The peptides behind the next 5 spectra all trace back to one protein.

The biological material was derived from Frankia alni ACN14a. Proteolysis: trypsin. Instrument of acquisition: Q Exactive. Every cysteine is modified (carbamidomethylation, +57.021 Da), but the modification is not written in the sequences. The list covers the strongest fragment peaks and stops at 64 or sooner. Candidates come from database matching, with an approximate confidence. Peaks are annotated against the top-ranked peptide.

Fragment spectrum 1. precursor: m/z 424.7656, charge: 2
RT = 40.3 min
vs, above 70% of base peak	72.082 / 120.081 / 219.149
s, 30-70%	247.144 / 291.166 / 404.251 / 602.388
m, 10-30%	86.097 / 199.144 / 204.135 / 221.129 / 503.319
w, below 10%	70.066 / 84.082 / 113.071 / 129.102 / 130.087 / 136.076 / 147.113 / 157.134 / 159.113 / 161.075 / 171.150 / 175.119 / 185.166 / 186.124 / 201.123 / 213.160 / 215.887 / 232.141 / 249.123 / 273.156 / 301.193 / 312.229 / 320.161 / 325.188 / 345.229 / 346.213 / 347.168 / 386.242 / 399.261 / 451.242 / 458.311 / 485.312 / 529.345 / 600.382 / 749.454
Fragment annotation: y1 +K at 147.11; y2 +G at 204.14; y3 +S at 291.17; y4 +L at 404.25; y5 +V at 503.32; y6 +V at 602.39; y7 +F at 749.45; b2 +VF at 247.14; b3 +V at 346.21; y1-H2O at 129.10; y1-NH3 at 130.09; y2-H2O at 186.12; y3-H2O at 273.16; y4-H2O at 386.24; y5-H2O at 485.31; a2 at 219.15; VV-CO internal at 171.15; VL-CO internal at 185.17; VV internal at 199.14; LS internal at 201.12; VL internal at 213.16; VVL internal at 312.23; VVLS internal at 399.26; immonium V at 72.08; immonium K-NH3 at 84.08; immonium L/I at 86.10; immonium F at 120.08
Rank 1: VFVVLSGK 0.99
Likely interfering peptide: TFAAIGIR, 2+, precursor 424.75. Ions: y1 at 175.12; b2 at 249.12; b3 at 320.16; y4 at 458.31; y5 at 529.35; y6 at 600.38

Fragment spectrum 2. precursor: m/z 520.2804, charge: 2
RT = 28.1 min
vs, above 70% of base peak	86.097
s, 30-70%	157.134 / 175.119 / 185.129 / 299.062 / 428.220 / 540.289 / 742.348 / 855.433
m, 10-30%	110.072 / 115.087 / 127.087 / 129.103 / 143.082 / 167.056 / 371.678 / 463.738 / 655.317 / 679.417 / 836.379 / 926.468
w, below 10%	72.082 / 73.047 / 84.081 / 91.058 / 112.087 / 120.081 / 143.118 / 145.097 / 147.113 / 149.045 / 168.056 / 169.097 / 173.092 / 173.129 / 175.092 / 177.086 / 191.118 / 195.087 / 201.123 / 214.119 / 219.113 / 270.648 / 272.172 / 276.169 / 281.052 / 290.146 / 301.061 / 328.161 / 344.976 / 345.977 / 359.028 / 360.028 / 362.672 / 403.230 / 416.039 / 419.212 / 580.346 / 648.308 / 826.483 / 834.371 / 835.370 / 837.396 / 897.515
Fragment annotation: y1 +R at 175.12; y2 +D at 290.15; y3 +L at 403.23; y4 +H at 540.29; y4++ at 270.65; y5 +D at 655.32; y5++ at 328.16; y6 +S at 742.35; y6++ at 371.68; y7 +L at 855.43; y7++ at 428.22; y8 +A at 926.47; y8++ at 463.74; b2 +LA at 185.13; y6-H2O++ at 362.67; y7-H2O++ at 419.21; a2 at 157.13; LS-CO internal at 173.13; LS internal at 201.12; immonium L/I at 86.10; immonium H at 110.07; immonium R-NH3 at 112.09
Rank 1: LALSDHLDR 0.99
Likely interfering peptide: AAAFVASFKK, 2+, precursor 520.30. Ions: b2 at 143.08; y1 at 147.11; b3 at 214.12; y5 at 580.35; y6 at 679.42; y7 at 826.48; y8 at 897.52

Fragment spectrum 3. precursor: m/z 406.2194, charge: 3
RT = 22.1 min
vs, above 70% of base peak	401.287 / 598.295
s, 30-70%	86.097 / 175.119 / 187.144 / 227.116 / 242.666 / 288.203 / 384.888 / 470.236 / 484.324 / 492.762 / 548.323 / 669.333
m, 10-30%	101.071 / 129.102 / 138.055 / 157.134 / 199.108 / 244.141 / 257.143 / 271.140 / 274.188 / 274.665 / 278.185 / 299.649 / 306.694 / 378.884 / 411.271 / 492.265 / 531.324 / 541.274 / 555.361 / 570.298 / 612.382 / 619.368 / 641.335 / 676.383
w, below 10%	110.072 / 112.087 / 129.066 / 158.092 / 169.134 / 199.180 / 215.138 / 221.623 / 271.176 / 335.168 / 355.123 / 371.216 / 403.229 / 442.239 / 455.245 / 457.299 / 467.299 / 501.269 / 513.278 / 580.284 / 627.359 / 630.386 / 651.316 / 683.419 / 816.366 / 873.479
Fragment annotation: y1 +R at 175.12; y2 +L at 288.20; y3 +L at 401.29; y4 +M[+15.9949] at 548.32; y4++ at 274.67; y6 +GA at 676.38; b2 +SR at 244.14; b4 +PE at 470.24; b5 +A at 541.27; b5++ at 271.14; b6 +G at 598.30; b6++ at 299.65; b7 +A at 669.33; b7++ at 335.17; b8 +M[+15.9949] at 816.37; y1-NH3 at 158.09; y2-NH3 at 271.18; y4-CH4SO at 484.32; y4-CH4SO++ at 242.67; y5-CH4SO at 555.36; y6-CH4SO at 612.38; y7-CH4SO at 683.42; b2-NH3 at 227.12; b6-H2O at 580.28; b7-H2O at 651.32; a4 at 442.24; a5 at 513.28; a6 at 570.30; a7 at 641.34; precursor-CH4SO+++ at 384.89; AG-CO internal at 101.07; AG internal at 129.07; immonium L/I at 86.10; immonium R-NH3 at 112.09
Rank 1: SRPEAGAM[+15.9949]LLR 0.99

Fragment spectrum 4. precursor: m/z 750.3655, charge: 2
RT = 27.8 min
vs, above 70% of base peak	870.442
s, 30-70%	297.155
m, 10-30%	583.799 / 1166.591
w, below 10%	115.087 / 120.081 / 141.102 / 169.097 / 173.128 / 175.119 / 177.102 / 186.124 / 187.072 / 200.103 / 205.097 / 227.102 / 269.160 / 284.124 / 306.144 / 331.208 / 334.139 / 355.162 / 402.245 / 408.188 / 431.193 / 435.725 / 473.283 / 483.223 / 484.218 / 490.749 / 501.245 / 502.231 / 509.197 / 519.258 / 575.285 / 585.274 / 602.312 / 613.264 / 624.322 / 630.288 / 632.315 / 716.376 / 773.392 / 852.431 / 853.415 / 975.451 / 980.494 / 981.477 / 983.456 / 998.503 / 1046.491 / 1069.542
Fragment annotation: y1 +R at 175.12; y3 +GV at 331.21; y4 +A at 402.25; y5 +A at 473.28; y7 +NE at 716.38; y8 +G at 773.39; y9 +P at 870.44; y9++ at 435.73; y10 +Q at 998.50; y11 +A at 1069.54; y12 +P at 1166.59; y12++ at 583.80; b2 +FG at 205.10; b3 +E at 334.14; b4 +P at 431.19; b5 +A at 502.23; b6 +Q at 630.29; y9-H2O at 852.43; y9-NH3 at 853.42; y10-H2O at 980.49; y10-NH3 at 981.48; y10-H2O++ at 490.75; y12-NH3++ at 575.29; b5-H2O at 484.22; b6-NH3 at 613.26; a2 at 177.10; a3 at 306.14; PA-CO internal at 141.10; PA internal at 169.10; GE internal at 187.07; AQ internal at 200.10; EP internal at 227.10; GEP internal at 284.12; PAQ internal at 297.16; GEPA internal at 355.16; immonium F at 120.08
Rank 1: FGEPAQPGNEAAGVR 0.99

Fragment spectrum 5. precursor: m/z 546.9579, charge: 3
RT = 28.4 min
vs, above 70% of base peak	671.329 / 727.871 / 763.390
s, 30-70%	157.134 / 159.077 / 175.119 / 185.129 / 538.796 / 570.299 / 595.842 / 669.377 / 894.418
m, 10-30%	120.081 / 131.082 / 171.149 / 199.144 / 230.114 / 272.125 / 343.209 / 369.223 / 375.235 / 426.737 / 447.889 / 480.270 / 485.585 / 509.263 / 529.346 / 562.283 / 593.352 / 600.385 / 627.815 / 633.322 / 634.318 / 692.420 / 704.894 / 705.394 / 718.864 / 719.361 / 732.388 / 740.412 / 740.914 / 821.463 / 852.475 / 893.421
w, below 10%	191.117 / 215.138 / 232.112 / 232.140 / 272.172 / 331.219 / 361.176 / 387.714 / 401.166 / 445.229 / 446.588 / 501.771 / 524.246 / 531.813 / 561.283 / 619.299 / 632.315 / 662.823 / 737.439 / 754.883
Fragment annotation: y1 +R at 175.12; y3 +VT at 375.24; y6++ +RQD at 387.71; y7++ +D at 445.23; y8++ +L at 501.77; y9++ +H at 570.30; y10++ +D at 627.82; y11++ +S at 671.33; y11+++ at 447.89; y12++ +L at 727.87; y12+++ at 485.59; y13++ +A at 763.39; y13+++ at 509.26; b2 +LA at 185.13; y10-NH3++ at 619.30; y12-H2O++ at 718.86; y12-NH3++ at 719.36; y13-NH3++ at 754.88; a2 at 157.13
Rank 1: LALSDHLDRQDVTR 0.99

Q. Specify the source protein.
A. CRP-like cAMP-activated global transcriptional regulator (FRAAL6556, Q0RBK5).

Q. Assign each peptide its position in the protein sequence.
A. LALSDHLDR (43-51), LALSDHLDRQDVTR (43-56), VFVVLSGK (70-77), SRPEAGAMLLR (138-148), FGEPAQPGNEAAGVR (184-198).

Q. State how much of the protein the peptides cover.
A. Out of 252 residues, 48; that is 19%.